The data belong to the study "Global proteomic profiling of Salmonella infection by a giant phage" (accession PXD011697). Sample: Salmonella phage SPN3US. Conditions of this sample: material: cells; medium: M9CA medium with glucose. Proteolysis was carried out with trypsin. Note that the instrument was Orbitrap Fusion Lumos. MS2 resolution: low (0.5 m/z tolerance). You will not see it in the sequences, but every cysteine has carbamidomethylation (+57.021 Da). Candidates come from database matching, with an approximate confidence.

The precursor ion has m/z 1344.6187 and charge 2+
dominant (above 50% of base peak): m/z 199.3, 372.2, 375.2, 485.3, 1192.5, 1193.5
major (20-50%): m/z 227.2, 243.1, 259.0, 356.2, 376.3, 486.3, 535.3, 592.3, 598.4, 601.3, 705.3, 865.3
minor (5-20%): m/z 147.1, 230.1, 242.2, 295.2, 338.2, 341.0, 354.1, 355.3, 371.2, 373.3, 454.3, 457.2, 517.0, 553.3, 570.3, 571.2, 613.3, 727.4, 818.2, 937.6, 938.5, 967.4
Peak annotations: y1 147.1, y3 375.2, y4 535.3, y5 592.3, y6 705.3, y7 865.3, y10 1192.5, b2 227.2, b3 356.2, b4 485.3, b5 598.4, b3-H2O 338.2, b8-H2O 937.6, a2 199.3, a4 457.2, a5 570.3, y3 iso1 376.3, b4 iso1 486.3, y10 iso1 1193.5
Call: LLEEIQTQYTNYPETCLGCPMK
Conf.: 0.99
Modifications: only the fixed ones
Elemental formula: C116H182N28O39S3
Error: -2.0 ppm
Explained intensity: 64%
Cleavages seen: 11 of 21
From protein: Putative radical SAM superfamily protein 1 (SPN3US_0163, G5DEQ6)
Protein positions: 327-348
Taxon: Salmonella phage